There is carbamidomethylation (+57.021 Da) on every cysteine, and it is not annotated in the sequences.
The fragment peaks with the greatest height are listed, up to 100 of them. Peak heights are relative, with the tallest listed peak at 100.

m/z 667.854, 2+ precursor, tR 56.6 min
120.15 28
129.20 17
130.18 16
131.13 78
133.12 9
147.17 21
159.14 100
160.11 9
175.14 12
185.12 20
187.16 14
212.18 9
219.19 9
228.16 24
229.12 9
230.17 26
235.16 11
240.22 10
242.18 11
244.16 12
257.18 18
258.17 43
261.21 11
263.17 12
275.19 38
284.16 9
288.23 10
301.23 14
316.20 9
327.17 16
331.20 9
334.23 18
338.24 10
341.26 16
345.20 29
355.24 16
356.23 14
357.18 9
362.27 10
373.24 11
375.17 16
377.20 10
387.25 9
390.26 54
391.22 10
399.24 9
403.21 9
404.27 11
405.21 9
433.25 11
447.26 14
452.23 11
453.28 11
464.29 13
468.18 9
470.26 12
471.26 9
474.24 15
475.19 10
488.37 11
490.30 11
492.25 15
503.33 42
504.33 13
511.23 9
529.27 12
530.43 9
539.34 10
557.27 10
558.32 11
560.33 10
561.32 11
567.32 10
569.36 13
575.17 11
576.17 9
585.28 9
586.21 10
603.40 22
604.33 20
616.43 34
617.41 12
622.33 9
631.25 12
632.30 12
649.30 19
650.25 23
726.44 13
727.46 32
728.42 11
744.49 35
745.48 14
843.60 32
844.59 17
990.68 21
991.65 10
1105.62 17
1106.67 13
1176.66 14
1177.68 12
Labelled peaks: {"immonium F": 120.15, "y1-H2O": 129.20, "a2": 131.13, "y1": 147.17, "b2": 159.14, "b3-H2O": 212.18, "b3": 230.17, "y2-H2O": 257.18, "y2-NH3": 258.17, "y2": 275.19, "b4-H2O": 327.17, "b4": 345.20, "y3": 390.26, "y3 13C": 391.22, "a5": 464.29, "b5-H2O": 474.24, "b5": 492.25, "y4": 503.33, "y4 13C": 504.33, "y5": 616.43, "y5 13C": 617.41, "y6-H2O": 726.44, "y6-NH3": 727.46, "y6-NH3 13C": 728.42, "y6": 744.49, "y6 13C": 745.48, "y7": 843.60, "y7 13C": 844.59, "y8": 990.68, "y8 13C": 991.65, "y9": 1105.62, "y9 13C": 1106.67, "y10": 1176.66, "y10 13C": 1177.68}
Candidate peptides:
  SAADFVQLIDQK: very strong
PTMs: none
Formula: C59H95N15O20
Matched intensity: 53%
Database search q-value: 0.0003
Source protein: Uncharacterized protein (Tb11.01.8150, Q381E0)
Order not fixed by the main ion series: S1-A2

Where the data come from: Sampled organism(s): Trypanosoma brucei. Sample details: strain: procyclic form 29-13; material: mitochondrial extract; extract: streptavidin pulldown of biotinylated proteins; genotype: RESC8-TurboID, RESC14 RNAi. For digestion, trypsin was used. Spectra were acquired by HCD fragmentation; the instrument was Orbitrap Fusion Lumos. The fragment scans are low resolution (about ±0.5 m/z).